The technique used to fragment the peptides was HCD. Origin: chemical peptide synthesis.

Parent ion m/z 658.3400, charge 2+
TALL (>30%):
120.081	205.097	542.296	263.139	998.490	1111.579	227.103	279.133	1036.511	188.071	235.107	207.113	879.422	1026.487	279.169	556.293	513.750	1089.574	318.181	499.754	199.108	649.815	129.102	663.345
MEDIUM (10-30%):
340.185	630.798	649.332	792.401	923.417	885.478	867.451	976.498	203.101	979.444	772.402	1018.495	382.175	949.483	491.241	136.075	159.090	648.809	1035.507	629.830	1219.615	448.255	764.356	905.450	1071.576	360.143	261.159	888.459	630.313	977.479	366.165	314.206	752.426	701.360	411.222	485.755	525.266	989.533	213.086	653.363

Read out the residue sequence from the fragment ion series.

The precursor at m/z 658.3400, charge 2+, has a neutral mass of 1314.665 Da.

Here is the y series, read from the C-terminus and starting from water plus a proton (19.018):
y1 205.097: +186.079 = W
y2 318.181: +113.084 = L/I
y 905.450: +587.269 = residues left unassigned
y 976.498: +71.048 = A
y 1089.574: +113.076 = L/I
Whole peptide (MH+) minus the last y ion: 226.10 = a gap that may be E + P (this step gives no order)

The b series goes from the N-terminus, and its starting value is a proton (1.007):
b2 227.103: +226.096 = a gap that may be E + P (this step gives no order)
b3 340.185: +113.082 = L/I
b4 411.222: +71.037 = A
b5 525.266: +114.044 = N
b6 653.363: +128.097 = K
b7 752.426: +99.063 = V
b8 867.451: +115.025 = D
b9 998.490: +131.039 = M
b10 1111.579: +113.089 = L/I
From the last b ion to the whole peptide (MH+ - H2O): 186.08 = W

What the steps support is [226.096]LANKVDMLW; they leave the rest open. L is written for L/I.

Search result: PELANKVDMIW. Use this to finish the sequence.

226.096: PE, 226.095 by calculation
Total: 1314.664 Da calculated, 1314.665 Da from the precursor.

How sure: confident, 99%
Explained peaks: 159.09 (Imm-W) | 199.11 (a2) | 205.10 (y1) | 227.10 (b2) | 318.18 (y2) | 340.19 (b3) | 411.22 (b4) | 491.24 (b9-NH3++) | 499.75 (b9++) | 525.27 (b5) | 556.29 (b10++) | 649.33 (precursor-H2O++) | 649.82 (precursor-NH3++) | 653.36 (b6) | 752.43 (b7) | 867.45 (b8) | 905.45 (y7) | 976.50 (y8) | 998.49 (b9) | 1071.58 (y9-H2O) | 1089.57 (y9) | 1111.58 (b10)